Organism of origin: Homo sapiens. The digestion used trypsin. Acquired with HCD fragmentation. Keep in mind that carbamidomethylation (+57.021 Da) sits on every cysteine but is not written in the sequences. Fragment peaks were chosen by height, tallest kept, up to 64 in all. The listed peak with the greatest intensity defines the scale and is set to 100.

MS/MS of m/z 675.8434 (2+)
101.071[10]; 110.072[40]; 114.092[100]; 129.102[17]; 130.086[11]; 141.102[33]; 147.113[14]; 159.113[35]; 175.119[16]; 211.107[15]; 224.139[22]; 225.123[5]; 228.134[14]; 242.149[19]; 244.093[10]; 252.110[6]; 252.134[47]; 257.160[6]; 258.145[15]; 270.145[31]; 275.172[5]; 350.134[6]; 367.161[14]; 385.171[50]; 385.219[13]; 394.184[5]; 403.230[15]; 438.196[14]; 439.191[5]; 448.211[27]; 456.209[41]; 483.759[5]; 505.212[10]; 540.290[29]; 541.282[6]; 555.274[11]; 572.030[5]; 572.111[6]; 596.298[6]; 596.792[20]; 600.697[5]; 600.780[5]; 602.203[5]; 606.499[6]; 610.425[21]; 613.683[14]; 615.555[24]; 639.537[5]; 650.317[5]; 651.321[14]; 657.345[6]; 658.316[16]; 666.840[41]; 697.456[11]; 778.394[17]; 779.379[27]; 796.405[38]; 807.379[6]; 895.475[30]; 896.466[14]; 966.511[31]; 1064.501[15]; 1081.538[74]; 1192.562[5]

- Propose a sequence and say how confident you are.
    [Acetyl]-VQDAVQQHQQK (99%)

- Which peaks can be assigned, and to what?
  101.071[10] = immonium Q; 110.072[40] = immonium H; 114.092[100] = a1; 129.102[17] = y1-H2O; 130.086[11] = y1-NH3; 141.102[33] = ?; 147.113[14] = y1; 159.113[35] = ?; 175.119[16] = ?; 211.107[15] = ?; 224.139[22] = ?; 225.123[5] = ?; 228.134[14] = internal VQ; 242.149[19] = a2; 244.093[10] = internal QD; 252.110[6] = ?; 252.134[47] = b2-H2O; 257.160[6] = y2-H2O; 258.145[15] = y2-NH3; 270.145[31] = b2; 275.172[5] = y2; 350.134[6] = ?; 367.161[14] = b3-H2O; 385.171[50] = b3; 385.219[13] = y3-H2O; 394.184[5] = internal QQH; 403.230[15] = y3; 438.196[14] = b4-H2O; 439.191[5] = ?; 448.211[27] = ?; 456.209[41] = b4; 483.759[5] = y8^2; 505.212[10] = ?; 540.290[29] = y4; 541.282[6] = ?; 555.274[11] = b5; 572.030[5] = ?; 572.111[6] = ?; 596.298[6] = y10-H2O^2; 596.792[20] = y10-NH3^2; 600.697[5] = ?; 600.780[5] = ?; 602.203[5] = ?; 606.499[6] = ?; 610.425[21] = ?; 613.683[14] = ?; 615.555[24] = ?; 639.537[5] = ?; 650.317[5] = ?; 651.321[14] = y5-NH3; 657.345[6] = ?; 658.316[16] = ?; 666.840[41] = prec-H2O^2; 697.456[11] = ?; 778.394[17] = ?; 779.379[27] = y6-NH3; 796.405[38] = y6; 807.379[6] = ?; 895.475[30] = y7; 896.466[14] = ?; 966.511[31] = y8; 1064.501[15] = ?; 1081.538[74] = y9; 1192.562[5] = y10-NH3

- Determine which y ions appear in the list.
  y1, y2, y3, y4, y6, y7, y8 and y9.

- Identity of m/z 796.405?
  Assignment for m/z 796.405: y6, i.e. the last 6 residues (QQHQQK), charge 1+.